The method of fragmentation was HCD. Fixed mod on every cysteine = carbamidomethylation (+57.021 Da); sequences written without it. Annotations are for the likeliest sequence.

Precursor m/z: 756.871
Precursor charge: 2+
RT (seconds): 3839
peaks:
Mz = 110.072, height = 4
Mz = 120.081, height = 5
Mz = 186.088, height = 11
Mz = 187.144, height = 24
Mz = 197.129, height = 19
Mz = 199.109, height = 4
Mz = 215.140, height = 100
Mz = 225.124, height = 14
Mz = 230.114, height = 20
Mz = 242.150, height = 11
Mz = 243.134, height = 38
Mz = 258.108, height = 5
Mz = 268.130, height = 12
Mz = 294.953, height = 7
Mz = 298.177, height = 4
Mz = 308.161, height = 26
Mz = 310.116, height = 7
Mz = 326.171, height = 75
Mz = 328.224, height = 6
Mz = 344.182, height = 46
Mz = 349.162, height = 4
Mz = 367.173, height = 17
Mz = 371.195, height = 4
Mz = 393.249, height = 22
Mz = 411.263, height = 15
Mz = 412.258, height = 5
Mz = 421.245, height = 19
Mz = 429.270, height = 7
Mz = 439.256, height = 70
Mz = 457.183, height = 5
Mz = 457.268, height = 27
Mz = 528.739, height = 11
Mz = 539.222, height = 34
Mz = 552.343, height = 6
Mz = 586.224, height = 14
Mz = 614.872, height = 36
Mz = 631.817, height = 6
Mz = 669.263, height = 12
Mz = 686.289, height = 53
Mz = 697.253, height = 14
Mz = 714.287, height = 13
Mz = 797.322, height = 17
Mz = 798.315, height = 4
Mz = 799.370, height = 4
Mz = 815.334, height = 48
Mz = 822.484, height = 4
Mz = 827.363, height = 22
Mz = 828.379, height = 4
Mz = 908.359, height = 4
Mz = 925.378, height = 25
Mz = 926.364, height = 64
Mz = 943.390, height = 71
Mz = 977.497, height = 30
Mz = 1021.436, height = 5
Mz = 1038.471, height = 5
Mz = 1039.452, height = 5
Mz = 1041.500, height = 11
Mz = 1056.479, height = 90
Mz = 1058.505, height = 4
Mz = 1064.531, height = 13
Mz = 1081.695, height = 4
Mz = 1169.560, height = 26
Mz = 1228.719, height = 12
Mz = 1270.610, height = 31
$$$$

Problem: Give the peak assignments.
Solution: 110.072 H immonium, 120.081 F immonium, 215.140 a2, 225.124 b2-H2O, 230.114 y2, 242.150 LQ internal, 243.134 b2, 258.108 QE internal, 310.116 GDH internal, 326.171 b3-H2O, 328.224 ITL internal, 344.182 b3, 349.162 y3-H2O, 367.173 y3, 371.195 LQE internal, 429.270 a4, 439.256 b4-H2O, 457.183 FGDH internal, 457.268 b4, 528.739 y9^2, 539.222 y5, 552.343 b5-H2O, 669.263 y6-NH3, 686.289 y6, 797.322 y7-H2O, 798.315 y7-NH3, 815.334 y7, 925.378 y8-H2O, 926.364 y8-NH3, 943.390 y8, 1038.471 y9-H2O, 1039.452 y9-NH3, 1056.479 y9, 1169.560 y10, 1270.610 y11

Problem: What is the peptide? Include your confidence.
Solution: {"EITLLQEFGDHPN": "very strong, 99%"}